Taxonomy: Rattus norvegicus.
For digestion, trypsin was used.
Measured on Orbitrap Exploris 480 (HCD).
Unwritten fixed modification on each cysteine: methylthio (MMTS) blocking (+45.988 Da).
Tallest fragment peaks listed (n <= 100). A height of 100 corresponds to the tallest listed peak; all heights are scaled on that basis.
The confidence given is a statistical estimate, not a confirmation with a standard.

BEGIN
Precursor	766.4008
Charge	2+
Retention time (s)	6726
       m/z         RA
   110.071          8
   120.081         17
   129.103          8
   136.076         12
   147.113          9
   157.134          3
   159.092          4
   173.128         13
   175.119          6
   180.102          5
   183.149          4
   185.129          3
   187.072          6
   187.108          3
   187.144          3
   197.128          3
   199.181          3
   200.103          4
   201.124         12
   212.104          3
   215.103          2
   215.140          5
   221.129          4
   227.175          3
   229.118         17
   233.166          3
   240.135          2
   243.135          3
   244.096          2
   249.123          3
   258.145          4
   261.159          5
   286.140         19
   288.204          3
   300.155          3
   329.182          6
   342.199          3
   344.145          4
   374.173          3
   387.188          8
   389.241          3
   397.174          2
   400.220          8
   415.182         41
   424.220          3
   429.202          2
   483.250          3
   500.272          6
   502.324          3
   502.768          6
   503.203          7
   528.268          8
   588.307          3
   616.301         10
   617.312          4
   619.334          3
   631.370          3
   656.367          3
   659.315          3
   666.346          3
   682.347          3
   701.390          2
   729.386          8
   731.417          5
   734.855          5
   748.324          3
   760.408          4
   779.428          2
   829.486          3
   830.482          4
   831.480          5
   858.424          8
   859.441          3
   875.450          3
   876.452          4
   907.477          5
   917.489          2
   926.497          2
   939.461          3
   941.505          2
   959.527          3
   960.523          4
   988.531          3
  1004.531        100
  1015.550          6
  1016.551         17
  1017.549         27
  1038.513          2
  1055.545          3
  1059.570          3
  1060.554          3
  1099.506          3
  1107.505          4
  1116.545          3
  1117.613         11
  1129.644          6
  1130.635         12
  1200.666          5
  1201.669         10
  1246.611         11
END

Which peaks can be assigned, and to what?
| m/z | ion |
|---|---|
| 1004.531 | y8 |
| 415.182 | b4 |
| 286.140 | b3 |
| 120.081 | immonium F |
| 1117.613 | y9 |
| 616.301 | PFEEI internal |
| 147.113 | y1 |
| 729.386 | PFEEIL internal |
| 129.103 | y1-H2O |
| 387.188 | a4 |
| 528.268 | b5 |
| 502.768 | y8 2+ |
| 187.072 | b2 |
| 500.272 | a5 |
| 907.477 | y7 |
| 344.145 | DVE internal |
| 258.145 | a3 |
| 760.408 | y6 |
| 389.241 | y3 |
| 374.173 | PFE internal |
| 631.370 | y5 |
| 502.324 | y4 |
| 397.174 | b4-H2O |

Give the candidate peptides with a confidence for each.
  ADVEIPFEEILEK [99%]